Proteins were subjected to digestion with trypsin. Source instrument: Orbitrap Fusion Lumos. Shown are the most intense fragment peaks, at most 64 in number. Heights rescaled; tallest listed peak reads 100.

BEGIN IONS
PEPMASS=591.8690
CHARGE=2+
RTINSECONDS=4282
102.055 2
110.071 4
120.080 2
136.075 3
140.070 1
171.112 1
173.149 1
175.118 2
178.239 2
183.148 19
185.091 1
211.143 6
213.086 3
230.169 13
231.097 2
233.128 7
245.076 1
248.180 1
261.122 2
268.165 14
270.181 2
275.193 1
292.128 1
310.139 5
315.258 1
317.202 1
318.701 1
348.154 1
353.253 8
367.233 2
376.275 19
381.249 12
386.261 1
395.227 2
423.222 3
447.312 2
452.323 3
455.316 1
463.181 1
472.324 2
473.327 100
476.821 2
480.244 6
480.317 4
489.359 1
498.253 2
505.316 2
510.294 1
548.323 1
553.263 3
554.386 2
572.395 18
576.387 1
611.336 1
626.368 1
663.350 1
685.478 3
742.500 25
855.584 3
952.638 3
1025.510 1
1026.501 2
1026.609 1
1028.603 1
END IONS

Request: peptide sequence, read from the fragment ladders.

The uncharged mass of the precursor at m/z 591.8690 (2+) is 1181.723 Da.

y ions in order from the C-terminus, measured from water plus a proton (19.018):
y1 376.275: +357.257 = K(+229.16)
y2 473.327: +97.052 = P
y3 572.395: +99.068 = V
y4 685.478: +113.083 = L/I
y5 742.500: +57.022 = G
y6 855.584: +113.084 = L/I
y7 952.638: +97.054 = P
From: last y ion; to: whole peptide (MH+); difference: 230.09 = maybe E + T, or M + V; order not shown

b series, read from the N-terminus, beginning at a proton (1.007):
b2 231.097: +230.090 = maybe E + T, or M + V; order not shown
b? 498.253: +267.156 = an open gap
b? 611.336: +113.083 = L/I
From the last b ion to the whole peptide (MH+, less water): 553.38 = an open gap

From these steps alone: [gap 230.090]PLGLVPK(+229.16). Mass does not tell L from I, so L stands for either.

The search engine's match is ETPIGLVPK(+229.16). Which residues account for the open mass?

- ET: calculated 230.090, observed 230.090
Its calculated mass is 1181.722 Da, and the precursor gives 1181.723.

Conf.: 99%
Peak assignments:
ion	m/z
y1 +K(+229.16)	376.275
y2 +P	473.327
y3 +V	572.395
y4 +L	685.478
y5 +G	742.500
y6 +I	855.584
y7 +P	952.638
y7 2+	476.821
b2 +ET	231.097
b5 +PIG	498.253
b6 +L	611.336
y2-H2O	455.316
y3-H2O	554.386
b2-H2O	213.086
b3-H2O	310.139
b4-H2O	423.222
b5-H2O	480.244
a1	102.055
internal IG	171.112
internal PI-CO	183.148
internal PI	211.143
internal PIG	268.165
internal GLV	270.181
internal GLVP	367.233
internal PIGL	381.249
internal PIGLV	480.317
intact tag	230.169